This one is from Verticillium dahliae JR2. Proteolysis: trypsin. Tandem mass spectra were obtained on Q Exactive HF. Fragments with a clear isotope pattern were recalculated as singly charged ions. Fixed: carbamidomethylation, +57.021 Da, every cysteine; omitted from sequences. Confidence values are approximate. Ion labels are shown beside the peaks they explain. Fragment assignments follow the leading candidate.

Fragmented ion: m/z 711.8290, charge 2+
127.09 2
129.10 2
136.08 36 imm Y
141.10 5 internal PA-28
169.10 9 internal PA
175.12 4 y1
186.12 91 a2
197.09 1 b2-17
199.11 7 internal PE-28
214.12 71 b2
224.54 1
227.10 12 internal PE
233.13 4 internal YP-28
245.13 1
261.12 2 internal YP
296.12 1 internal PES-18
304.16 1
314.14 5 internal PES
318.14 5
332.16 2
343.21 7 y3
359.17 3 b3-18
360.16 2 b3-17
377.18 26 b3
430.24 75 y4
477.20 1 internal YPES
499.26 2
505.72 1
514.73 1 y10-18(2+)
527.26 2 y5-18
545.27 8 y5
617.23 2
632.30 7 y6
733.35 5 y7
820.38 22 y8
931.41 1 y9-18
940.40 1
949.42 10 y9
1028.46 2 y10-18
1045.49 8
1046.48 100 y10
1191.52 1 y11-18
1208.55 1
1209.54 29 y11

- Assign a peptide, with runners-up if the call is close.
  NVYPESTSN[Deamidated]SPAR, probability 0.99

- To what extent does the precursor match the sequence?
  Error +0.8 ppm vs. calculated m/z 711.8284.

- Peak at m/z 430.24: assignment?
  The peak at m/z 430.24 is assigned to y4, which represents the last 4 residues (SPAR), charge 1+.

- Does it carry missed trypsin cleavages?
  The peptide contains none.